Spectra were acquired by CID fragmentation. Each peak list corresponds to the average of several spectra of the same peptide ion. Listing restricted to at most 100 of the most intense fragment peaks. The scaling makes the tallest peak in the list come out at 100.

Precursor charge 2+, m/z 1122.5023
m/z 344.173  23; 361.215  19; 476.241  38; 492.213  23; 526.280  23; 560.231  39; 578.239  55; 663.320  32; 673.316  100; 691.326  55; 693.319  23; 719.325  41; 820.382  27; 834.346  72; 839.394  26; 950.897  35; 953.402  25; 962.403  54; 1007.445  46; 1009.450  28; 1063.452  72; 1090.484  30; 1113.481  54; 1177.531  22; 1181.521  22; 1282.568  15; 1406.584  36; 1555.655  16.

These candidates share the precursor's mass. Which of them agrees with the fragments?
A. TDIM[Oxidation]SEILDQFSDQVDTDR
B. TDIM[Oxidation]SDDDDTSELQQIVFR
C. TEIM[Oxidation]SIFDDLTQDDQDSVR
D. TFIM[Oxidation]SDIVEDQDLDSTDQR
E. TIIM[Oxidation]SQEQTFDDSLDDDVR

Pick C, TEIM[Oxidation]SIFDDLTQDDQDSVR. Matches (b and y ions) = 0 for A, 0 for B, 15 for C, 0 for D and 0 for E.

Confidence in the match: 99%
What each peak is:
ion	m/z
b6-H2O	673.32
y7	834.35
y9	1063.45
b6	691.33
b5	578.24
y8	962.40
parent-H2O++	1113.48
y17++	1007.45
y6	719.33
b5-H2O	560.23
y4	476.24
y12	1406.58
y16++	950.90
a6	663.32
parent-CH4SO++	1090.48
b7-H2O	820.38
b8	953.40
b3	344.17
b10	1181.52
y3	361.22
b11	1282.57